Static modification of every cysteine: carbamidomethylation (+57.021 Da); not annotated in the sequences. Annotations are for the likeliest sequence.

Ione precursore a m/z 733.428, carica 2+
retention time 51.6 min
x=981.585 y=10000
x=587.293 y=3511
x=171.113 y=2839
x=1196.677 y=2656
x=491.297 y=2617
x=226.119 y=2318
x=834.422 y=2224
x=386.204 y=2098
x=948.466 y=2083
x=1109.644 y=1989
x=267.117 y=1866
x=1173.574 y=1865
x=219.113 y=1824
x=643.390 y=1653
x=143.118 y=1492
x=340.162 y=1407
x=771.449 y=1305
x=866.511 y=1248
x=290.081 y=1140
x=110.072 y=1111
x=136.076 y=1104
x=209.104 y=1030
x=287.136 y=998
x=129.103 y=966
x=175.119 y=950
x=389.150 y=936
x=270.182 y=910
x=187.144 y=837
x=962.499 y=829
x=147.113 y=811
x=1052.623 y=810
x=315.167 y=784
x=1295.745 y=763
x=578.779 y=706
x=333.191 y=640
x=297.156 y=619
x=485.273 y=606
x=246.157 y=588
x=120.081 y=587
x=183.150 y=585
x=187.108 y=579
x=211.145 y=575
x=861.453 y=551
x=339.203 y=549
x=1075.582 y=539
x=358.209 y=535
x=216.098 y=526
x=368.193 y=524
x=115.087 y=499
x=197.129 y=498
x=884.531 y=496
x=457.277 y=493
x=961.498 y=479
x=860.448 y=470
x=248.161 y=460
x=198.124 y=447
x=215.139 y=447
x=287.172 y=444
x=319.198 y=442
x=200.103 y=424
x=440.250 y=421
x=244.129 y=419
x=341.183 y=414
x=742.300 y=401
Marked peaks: 175.119 -> y1 +R, 246.157 -> y2 +A, 643.390 -> y6, 771.449 -> y7 +Q, 884.531 -> y8 +L, 981.585 -> y9 +P, 491.297 -> y9²⁺, 1052.623 -> y10 +A, 1109.644 -> y11 +G, 1196.677 -> y12 +S, 1295.745 -> y13 +V, 171.113 -> b2 +AV, 270.182 -> b3 +V, 485.273 -> b6 +SGA, 339.203 -> b4-H2O, 143.118 -> a2, 457.277 -> a6, 183.150 -> int(PL-CO), 187.108 -> int(VS), 211.145 -> int(PL), 216.098 -> int(SGA), 226.119 -> int(GAP), 244.129 -> int(VSG), 315.167 -> int(VSGA)
Possible identities:
1) AVVSGAPLQGQLVAR, probability 99%
Molecular formula: C64H112N20O19
Monoisotopic mass: 1464.8413 Da
Share of listed intensity explained: 49%
Protein match: Syntenin-1 (SDCBP, O00560)
Protein positions: 71-85
Protein's organism: Homo sapiens
Precursor neutral mass: 1464.841 Da
Apparently also in the isolation window: CEVLTTLTPDTGR (2+, m/z 731.86): 290.081 -> b2, 333.191 -> y3, 389.150 -> b3, 860.448 -> y8, 961.498 -> y9

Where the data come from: The sample was obtained from Homo sapiens. Experimental condition: material: bladder tissue; method: LC-MS/MS, Q Exactive HF. Fragmentation: HCD.